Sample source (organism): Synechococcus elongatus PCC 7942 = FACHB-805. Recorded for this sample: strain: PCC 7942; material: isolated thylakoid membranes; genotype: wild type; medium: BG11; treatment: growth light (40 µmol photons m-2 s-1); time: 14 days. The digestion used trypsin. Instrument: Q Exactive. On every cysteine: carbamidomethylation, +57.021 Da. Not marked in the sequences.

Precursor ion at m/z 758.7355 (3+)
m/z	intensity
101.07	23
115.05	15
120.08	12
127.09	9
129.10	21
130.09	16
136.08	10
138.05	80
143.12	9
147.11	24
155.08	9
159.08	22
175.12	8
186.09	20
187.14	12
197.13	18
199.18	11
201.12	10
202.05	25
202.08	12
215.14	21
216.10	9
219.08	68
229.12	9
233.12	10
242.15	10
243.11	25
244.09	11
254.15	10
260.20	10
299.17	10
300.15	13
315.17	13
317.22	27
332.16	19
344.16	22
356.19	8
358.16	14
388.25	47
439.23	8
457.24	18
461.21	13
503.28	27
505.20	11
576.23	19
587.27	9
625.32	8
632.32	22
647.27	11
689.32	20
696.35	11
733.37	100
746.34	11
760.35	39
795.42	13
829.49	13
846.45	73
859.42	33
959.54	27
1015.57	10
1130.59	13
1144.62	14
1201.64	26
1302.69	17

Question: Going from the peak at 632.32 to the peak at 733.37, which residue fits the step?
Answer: The match is threonine (T): gap 101.05, residue mass 101.05.

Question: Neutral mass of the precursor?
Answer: 2273.185 Da, calculated as (m/z − 1.00728) × 3.

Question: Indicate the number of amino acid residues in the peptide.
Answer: The peptide has 22 residues.

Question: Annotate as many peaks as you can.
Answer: 101.07 immonium Q; 115.05 internal GG; 129.10 y1-H2O; 130.09 y1-NH3; 147.11 y1; 155.08 b2-CH4SO; 159.08 internal TG; 186.09 internal GQ; 187.14 internal LT-CO; 197.13 internal LT-H2O; 201.12 internal DI-CO; 215.14 internal LT; 216.10 internal TGG; 219.08 b2; 229.12 internal DI; 242.15 internal QL; 243.11 internal GGQ; 244.09 internal DAG; 260.20 y2; 299.17 internal GQL; 300.15 internal DIA; 317.22 y3; 332.16 b3; 344.16 internal TGGQ; 356.19 internal GGQL; 358.16 internal LED; 388.25 y4; 461.21 b4; 503.28 y5; 505.20 internal M[Oxidation]LED; 576.23 b5; 625.32 b6-CH4SO; 632.32 y6; 689.32 b6; 696.35 b7-CH4SO; 733.37 y7; 760.35 b7; 795.42 b8-CH4SO; 846.45 y8; 859.42 b8; 959.54 y9; 1144.62 y11; 1201.64 y12; 1302.69 y13

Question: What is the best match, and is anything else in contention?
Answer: AM[Oxidation]LEDIAVLTGGQLITEDAGLK
Estimated confidence: very high, 99%
Likely interfering peptide: NSLADWGNLLGSIR, 2+, precursor 758.40. Ions: 175.12 y1; 202.08 b2; 315.17 b3; 829.49 y8; 1015.57 y9; 1130.59 y10